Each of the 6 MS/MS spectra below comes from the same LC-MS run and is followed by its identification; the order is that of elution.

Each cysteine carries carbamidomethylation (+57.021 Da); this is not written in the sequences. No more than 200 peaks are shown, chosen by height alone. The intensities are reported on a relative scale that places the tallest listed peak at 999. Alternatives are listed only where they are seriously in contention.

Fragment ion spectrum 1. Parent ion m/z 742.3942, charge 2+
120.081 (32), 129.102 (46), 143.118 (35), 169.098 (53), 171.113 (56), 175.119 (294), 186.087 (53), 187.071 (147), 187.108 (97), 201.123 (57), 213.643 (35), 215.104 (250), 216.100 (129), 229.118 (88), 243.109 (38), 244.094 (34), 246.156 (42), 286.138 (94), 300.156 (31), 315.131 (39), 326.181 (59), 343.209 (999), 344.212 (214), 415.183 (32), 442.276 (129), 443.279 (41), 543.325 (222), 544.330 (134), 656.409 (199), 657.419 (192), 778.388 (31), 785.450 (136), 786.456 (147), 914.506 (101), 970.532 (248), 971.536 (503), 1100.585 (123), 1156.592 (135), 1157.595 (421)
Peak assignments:
343.209,y(3)
175.119,y(1)
215.104,b(2)
970.532,y(9)
543.325,y(5)
344.212,y(3) iso1
656.409,y(6)
187.071,int GE
785.450,y(7)
1156.592,y(11)
544.330,y(5) iso1
442.276,y(4)
187.108,a(2)
286.138,int DLG
229.118,int DL
326.181,y(3)-NH3
201.123,int TV
171.113,int LG
169.098,int PA
186.087,int GQ
246.156,y(2)
443.279,y(4) iso1
315.131,int EGQ
143.118,int LG-CO
244.094,int GEG
415.183,int DLGE
300.156,int LGE
Potential peptides:
* VDLGEGQELTVPAR (confidence 99%)

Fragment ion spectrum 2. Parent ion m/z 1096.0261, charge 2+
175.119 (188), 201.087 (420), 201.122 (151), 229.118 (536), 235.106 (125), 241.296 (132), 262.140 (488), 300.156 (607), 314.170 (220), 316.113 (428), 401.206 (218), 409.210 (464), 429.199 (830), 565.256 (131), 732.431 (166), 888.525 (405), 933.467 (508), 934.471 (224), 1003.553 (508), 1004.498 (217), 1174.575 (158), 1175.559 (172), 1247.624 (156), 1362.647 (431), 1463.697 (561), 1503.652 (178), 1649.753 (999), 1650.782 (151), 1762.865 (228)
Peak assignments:
1649.753,y(14)
429.199,b(4)
300.156,b(3)
1463.697,y(12)
229.118,b(2)
1003.553,y(8)
262.140,y(2)
409.210,y(3)
1362.647,y(11)
316.113,int DAE
201.087,int AE
888.525,y(7)
1762.865,y(15)
314.170,int AEL
732.431,y(6)
1247.624,y(10)
201.122,a(2)
Potential peptides:
* LDAELGETDEDDRPILFDK (confidence 99%)

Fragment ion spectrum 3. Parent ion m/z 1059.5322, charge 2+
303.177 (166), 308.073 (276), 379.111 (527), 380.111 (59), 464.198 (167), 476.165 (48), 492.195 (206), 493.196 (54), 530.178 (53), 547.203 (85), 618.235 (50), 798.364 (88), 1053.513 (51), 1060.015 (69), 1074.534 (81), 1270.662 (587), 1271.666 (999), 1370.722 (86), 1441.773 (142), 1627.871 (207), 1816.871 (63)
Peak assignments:
1270.662,y(13)
379.111,b(3)
308.073,b(2)
492.195,b(4)
464.198,a(4)
1074.534,y(11)
380.111,b(3) iso1
493.196,b(4) iso1
Potential peptides:
* CM[Oxidation]AISVAVPVGQETADALAAK (confidence 90%)

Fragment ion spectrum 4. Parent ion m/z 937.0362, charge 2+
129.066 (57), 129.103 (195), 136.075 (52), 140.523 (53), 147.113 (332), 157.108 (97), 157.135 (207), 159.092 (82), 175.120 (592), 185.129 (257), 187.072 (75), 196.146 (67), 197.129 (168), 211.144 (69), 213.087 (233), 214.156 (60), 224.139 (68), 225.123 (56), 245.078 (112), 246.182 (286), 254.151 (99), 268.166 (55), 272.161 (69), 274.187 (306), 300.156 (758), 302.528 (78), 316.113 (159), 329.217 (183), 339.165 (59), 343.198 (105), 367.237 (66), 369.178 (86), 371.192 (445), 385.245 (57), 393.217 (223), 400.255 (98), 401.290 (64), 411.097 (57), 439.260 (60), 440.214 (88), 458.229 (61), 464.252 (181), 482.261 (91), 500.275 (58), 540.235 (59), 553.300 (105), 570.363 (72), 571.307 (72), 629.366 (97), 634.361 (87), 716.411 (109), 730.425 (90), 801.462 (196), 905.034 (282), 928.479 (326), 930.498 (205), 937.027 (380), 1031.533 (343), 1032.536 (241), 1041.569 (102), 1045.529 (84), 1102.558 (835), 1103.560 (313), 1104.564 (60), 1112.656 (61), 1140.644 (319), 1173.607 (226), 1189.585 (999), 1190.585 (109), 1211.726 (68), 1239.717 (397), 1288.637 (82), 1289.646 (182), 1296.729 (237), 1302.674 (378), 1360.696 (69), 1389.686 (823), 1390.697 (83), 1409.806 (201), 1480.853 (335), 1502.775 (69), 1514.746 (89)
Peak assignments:
1239.717,b(11)
1480.853,b(14)
147.113,y(1)
928.479,b(8)
1140.644,b(10)
246.182,y(2)
905.034,prec-CH4SO^2+
1296.729,b(12)
393.217,y(3)
1409.806,b(13)
801.462,y(15)-H2O^2+
129.103,y(1)-H2O
329.217,y(3)-CH4SO
464.252,y(4)
716.411,b(6)
1041.569,b(9)
400.255,y(4)-CH4SO
634.361,y(6)
570.363,y(6)-CH4SO
136.075,imm(Y)
Potential peptides:
* RPISVYPDLVVGLAM[Oxidation]VK (confidence 99%)
Likely co-fragmented peptide: ALDALSLSGDEATGANIVR (2+), giving y(1) 175.120, b(2) 185.129, y(2) 274.187, b(3) 300.156, b(4) 371.192, b(6) 571.307, y(7) 730.425, y(9) 930.498, y(10) 1045.529, y(12) 1189.585, y(13) 1302.674, y(15) 1502.775

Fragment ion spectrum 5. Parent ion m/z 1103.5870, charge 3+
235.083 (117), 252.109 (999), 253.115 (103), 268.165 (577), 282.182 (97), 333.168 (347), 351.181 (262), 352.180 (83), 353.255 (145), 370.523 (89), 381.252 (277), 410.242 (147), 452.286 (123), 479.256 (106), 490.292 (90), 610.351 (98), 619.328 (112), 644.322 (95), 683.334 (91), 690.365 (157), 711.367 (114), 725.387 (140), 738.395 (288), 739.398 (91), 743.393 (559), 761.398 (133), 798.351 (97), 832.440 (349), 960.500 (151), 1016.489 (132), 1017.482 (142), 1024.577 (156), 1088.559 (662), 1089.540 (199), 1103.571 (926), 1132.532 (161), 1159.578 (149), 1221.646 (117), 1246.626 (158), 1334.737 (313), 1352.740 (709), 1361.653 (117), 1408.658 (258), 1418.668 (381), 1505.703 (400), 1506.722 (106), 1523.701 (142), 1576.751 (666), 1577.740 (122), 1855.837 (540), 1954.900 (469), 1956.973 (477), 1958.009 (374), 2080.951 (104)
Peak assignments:
1103.571,prec^3+
1352.740,b(13)
1576.751,y(17)
1088.559,y(11)
268.165,int IPG
743.393,b(7)
1956.973,y(21)
1505.703,y(16)
1418.668,y(15)
832.440,y(8)
1334.737,b(13)-H2O
381.252,int VPLA
1246.626,y(13)
690.365,y(6)
1024.577,b(10)
960.500,y(9)
1159.578,y(12)
410.242,int PLAQ
761.398,y(7)
452.286,int PGLIA
1221.646,b(12)-H2O
1361.653,y(14)
619.328,y(5)
610.351,int PLAQSI
282.182,int PLA
644.322,b(6)
490.292,y(4)
Potential peptides:
* DKLEASVPLAQSIPGLIASGDSAGAQAAAEELTK (confidence 90%)

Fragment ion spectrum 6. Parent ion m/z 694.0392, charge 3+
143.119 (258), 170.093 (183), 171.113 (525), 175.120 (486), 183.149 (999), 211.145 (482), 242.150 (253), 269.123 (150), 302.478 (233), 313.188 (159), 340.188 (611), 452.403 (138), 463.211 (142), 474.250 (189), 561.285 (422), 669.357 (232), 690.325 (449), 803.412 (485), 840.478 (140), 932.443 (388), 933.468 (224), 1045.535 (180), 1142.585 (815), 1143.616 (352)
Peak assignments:
183.149,int PL-CO
1142.585,y(10)
340.188,int PLE
171.113,int GI
175.120,y(1)
803.412,y(7)
211.145,int PL
690.325,y(6)
561.285,y(5)
932.443,y(8)
143.119,int GI-CO
669.357,b(7)
474.250,y(4)
1045.535,y(9)
Potential peptides:
* QGAEGIILGVPLELESPAMR (confidence 90%)

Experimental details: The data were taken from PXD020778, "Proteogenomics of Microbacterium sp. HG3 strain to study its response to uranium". Species of origin: Microbacterium sp. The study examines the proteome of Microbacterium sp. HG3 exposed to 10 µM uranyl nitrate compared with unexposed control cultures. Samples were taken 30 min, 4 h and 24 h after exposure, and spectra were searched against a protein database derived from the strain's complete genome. The sample: strain: HG3. Digest: trypsin. Run on Q Exactive HF.